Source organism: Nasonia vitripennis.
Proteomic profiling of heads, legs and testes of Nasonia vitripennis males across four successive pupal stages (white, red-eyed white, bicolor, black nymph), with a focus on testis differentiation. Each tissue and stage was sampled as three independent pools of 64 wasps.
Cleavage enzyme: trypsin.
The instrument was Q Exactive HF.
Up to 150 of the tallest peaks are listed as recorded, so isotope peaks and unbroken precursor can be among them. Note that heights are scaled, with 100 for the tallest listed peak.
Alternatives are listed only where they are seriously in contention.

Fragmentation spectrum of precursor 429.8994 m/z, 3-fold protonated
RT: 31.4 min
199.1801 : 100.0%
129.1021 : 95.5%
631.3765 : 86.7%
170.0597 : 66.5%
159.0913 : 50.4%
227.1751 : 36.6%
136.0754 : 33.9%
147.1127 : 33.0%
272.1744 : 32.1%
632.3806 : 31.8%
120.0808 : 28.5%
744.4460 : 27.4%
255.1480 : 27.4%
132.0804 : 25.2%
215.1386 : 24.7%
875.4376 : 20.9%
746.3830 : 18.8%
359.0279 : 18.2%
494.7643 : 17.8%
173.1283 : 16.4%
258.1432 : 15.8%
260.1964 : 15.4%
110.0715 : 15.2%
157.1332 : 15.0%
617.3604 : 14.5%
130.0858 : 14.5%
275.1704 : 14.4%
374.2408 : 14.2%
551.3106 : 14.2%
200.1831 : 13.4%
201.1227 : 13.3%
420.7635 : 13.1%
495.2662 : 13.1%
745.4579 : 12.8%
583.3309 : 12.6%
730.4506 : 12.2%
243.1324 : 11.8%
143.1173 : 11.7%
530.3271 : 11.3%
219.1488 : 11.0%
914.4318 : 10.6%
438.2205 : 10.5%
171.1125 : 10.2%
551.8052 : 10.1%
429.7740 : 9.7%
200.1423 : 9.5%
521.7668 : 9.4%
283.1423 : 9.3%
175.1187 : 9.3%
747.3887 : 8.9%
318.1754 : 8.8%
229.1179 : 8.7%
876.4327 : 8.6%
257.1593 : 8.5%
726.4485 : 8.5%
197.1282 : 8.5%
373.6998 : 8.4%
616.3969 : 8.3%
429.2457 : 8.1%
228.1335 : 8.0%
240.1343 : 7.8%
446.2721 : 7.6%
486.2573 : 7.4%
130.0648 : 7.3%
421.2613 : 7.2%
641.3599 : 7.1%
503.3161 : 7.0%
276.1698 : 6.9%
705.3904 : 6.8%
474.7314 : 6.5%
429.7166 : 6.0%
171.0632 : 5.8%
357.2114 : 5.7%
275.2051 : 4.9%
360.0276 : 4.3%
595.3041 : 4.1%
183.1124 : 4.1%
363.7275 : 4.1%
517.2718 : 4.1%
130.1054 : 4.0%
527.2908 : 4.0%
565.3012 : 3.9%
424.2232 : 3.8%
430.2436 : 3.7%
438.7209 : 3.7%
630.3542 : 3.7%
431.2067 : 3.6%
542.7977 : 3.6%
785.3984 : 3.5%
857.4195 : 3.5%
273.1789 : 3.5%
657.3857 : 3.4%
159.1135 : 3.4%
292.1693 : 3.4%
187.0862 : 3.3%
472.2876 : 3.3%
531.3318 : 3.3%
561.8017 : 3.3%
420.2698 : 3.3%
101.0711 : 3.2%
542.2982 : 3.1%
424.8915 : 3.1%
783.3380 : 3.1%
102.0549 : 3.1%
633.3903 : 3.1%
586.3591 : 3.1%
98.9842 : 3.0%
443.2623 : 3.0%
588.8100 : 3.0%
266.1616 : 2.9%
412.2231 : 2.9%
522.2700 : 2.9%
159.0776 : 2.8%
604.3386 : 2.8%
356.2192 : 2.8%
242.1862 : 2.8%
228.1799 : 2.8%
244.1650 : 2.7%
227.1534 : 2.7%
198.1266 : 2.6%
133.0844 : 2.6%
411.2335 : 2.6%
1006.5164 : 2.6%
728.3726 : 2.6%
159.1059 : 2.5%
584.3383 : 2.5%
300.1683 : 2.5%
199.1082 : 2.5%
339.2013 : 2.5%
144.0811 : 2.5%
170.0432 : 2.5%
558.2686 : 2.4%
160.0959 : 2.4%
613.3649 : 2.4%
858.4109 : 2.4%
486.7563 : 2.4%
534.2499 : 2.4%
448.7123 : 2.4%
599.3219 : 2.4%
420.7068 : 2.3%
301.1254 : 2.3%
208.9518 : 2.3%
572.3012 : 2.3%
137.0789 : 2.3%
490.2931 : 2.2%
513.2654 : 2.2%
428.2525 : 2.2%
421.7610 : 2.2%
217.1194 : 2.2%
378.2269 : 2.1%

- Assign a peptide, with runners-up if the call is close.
  * WLIEYHKGNK, probability 0.99

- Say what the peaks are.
  102.0549 → imm. E
110.0715 → imm. H
129.1021 → y1-H2O
130.0858 → y1-NH3
130.1054 → y1-H2O iso1
136.0754 → imm. Y
137.0789 → imm. Y iso1
147.1127 → y1
159.0913 → imm. W
160.0959 → imm. W iso1
272.1744 → a2
273.1789 → a2 iso1
292.1693 → y5²⁺
300.1683 → b2
318.1754 → y3
356.2192 → LIE internal
373.6998 → y6²⁺
424.2232 → precursor-NH3³⁺
438.2205 → y7²⁺
438.7209 → y7²⁺ iso1
446.2721 → y4
494.7643 → y8²⁺
495.2662 → y8²⁺ iso1
542.2982 → b4
542.7977 → y9-NH3²⁺
551.3106 → y9²⁺
558.2686 → EYHK internal
583.3309 → y5
584.3383 → y5 iso1
857.4195 → y7-H2O
858.4109 → y7-NH3
875.4376 → y7

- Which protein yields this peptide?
  Adenylyl cyclase-associated protein (A0A7M7QVC2), residues 983 to 992; it is shared, with other genes numbering 2.

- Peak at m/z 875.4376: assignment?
  m/z 875.4376 corresponds to y7, i.e. the last 7 residues (EYHKGNK), charge 1+.

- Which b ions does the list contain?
  b2 and b4.

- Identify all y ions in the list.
  y1, y3, y4, y5, y6, y7, y8 and y9.